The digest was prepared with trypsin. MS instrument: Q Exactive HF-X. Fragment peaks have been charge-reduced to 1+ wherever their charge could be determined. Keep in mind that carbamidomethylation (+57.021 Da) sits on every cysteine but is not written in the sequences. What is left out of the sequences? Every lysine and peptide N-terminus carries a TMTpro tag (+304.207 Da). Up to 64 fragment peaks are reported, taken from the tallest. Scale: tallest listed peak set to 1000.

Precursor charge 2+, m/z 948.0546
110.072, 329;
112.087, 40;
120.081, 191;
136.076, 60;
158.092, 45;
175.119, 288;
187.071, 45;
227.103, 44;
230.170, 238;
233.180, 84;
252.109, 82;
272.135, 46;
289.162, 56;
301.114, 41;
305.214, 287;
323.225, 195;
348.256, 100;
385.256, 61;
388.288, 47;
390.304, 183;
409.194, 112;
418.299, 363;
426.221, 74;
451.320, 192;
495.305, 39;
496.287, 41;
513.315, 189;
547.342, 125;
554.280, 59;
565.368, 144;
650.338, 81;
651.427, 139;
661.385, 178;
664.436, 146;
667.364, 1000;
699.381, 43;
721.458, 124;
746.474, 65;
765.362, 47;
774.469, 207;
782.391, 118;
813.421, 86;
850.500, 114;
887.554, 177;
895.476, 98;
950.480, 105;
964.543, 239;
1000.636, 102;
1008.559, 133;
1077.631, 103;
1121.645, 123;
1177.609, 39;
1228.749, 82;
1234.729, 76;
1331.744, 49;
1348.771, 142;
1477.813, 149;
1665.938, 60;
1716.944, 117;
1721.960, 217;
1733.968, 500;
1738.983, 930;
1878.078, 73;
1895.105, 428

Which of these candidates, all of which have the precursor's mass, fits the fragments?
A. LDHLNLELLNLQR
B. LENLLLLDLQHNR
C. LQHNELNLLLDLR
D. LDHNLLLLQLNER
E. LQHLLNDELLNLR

B.

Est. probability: 0.99
Fragment annotation: [(110.072, "imm. H"), (112.087, "imm. R-17"), (158.092, "y1-17"), (175.119, "y1"), (252.109, "int HN"), (272.135, "y2-17"), (289.162, "y2"), (305.214, "tag ion"), (390.304, "a1"), (409.194, "y3-17"), (418.299, "b1"), (426.221, "y3"), (547.342, "b2"), (554.280, "y4"), (650.338, "y5-17"), (661.385, "b3"), (667.364, "y5"), (746.474, "a4"), (765.362, "y6-17"), (774.469, "b4"), (782.391, "y6"), (887.554, "b5"), (895.476, "y7"), (1000.636, "b6"), (1008.559, "y8"), (1121.645, "y9"), (1228.749, "b8"), (1234.729, "y10"), (1331.744, "y11-17"), (1348.771, "y11"), (1477.813, "y12"), (1895.105, "precursor")]